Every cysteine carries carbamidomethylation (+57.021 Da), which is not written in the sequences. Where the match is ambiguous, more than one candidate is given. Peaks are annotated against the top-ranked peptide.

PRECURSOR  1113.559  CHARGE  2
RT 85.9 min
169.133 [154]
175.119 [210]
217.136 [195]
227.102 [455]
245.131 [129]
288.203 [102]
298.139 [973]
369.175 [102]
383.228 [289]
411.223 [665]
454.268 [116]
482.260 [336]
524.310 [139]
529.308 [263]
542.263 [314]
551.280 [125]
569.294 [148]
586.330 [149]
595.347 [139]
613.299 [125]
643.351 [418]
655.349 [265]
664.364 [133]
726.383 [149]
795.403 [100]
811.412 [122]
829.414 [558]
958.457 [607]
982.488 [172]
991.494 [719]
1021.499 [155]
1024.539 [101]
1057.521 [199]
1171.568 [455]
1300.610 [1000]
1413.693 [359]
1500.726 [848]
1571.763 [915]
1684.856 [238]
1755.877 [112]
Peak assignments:
- 175.12: y1
- 217.14: a2
- 227.10: int(PE)
- 245.13: b2
- 288.20: y2
- 298.14: int(PEA)
- 411.22: int(PEAI)
- 482.26: int(PEAIA)
- 529.31: y5
- 542.26: b5
- 569.29: int(PEAIAS)
- 586.33: y6
- 643.35: y7
- 655.35: b6
- 726.38: b7
- 795.40: b8-H2O
- 829.41: y9
- 958.46: y10
- 982.49: y20-H2O++
- 991.49: y20++
- 1057.52: y11
- 1171.57: y12
- 1300.61: y13
- 1413.69: y14
- 1500.73: y15
- 1571.76: y16
- 1684.86: y17
- 1755.88: y18
What it could be:
  LMPEAIASIENVEGEGGPGSLR	99%
Molecular formula: C94H156N26O34S
Calculated mass: 2225.0998 Da
Matched intensity: 87%
Bonds covered: 16 of 21
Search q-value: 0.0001
From protein: Bet v I/Major latex protein domain-containing protein (AXG93_4776s1200, A0A176VV36)
Location: 31-52
Organism: Marchantia polymorpha
Observed mass: 2225.103 Da
Order taken from the database: L1-M2, P3-E4, G14-E15, P18-S20

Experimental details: The sample originates from Marchantia polymorpha. Proteins were digested with trypsin. Which instrument and fragmentation? Q Exactive Plus and HCD.